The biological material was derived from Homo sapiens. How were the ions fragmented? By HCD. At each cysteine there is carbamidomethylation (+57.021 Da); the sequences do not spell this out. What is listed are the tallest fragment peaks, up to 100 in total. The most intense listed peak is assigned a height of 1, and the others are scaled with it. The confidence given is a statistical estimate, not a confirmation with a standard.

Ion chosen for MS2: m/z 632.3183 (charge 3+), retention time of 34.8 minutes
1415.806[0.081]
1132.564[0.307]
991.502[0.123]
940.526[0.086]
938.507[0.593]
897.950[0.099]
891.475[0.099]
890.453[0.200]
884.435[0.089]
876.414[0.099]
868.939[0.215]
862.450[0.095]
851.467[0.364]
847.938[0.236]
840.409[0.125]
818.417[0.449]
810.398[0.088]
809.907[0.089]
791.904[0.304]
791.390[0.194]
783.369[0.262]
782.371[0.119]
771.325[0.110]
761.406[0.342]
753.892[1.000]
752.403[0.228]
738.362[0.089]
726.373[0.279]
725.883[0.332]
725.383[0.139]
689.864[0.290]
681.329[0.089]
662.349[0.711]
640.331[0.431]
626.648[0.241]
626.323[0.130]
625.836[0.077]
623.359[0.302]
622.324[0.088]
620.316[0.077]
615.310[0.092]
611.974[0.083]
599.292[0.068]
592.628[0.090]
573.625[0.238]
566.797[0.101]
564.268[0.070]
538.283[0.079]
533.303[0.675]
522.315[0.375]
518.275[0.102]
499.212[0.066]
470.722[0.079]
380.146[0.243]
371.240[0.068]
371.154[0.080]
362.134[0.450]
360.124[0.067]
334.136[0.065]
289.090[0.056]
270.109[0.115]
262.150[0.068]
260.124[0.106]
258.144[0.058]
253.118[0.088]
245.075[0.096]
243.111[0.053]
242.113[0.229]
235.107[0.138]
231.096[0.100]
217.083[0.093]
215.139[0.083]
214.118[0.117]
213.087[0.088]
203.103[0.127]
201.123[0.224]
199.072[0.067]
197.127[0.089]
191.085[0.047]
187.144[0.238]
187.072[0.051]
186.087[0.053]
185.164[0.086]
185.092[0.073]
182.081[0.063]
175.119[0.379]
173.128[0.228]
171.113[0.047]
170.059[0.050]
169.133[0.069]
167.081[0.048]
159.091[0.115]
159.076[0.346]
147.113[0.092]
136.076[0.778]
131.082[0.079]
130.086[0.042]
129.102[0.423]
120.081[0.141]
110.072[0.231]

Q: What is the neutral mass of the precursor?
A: The m/z less the proton mass (1.00728), all multiplied by 3, is 1893.933 Da.

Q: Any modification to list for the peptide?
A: Modifications to report: none.

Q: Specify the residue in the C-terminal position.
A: Residue: arginine (R).

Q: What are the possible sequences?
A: TGTEGAVFGHSVETPHIR
ID confidence: confident

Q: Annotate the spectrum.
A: 175.119 y1, 522.315 y4, 623.359 y5, 752.403 y6, 851.467 y7, 938.507 y8, 538.283 y9++, 566.797 y10++, 640.331 y11++, 689.864 y12++, 725.383 y13++, 753.892 y14++, 818.417 y15++, 868.939 y16++, 159.076 b2, 260.124 b3, 809.907 y15-NH3++, 242.113 b3-H2O, 371.154 b4-H2O, 499.212 b6-H2O, 131.082 a2, 626.648 precursor-NH3+++, 110.072 H immonium, 120.081 F immonium

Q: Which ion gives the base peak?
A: Ion: y14++. m/z: 753.892. Corresponds to the last 14 residues (GAVFGHSVETPHIR), charge 2+.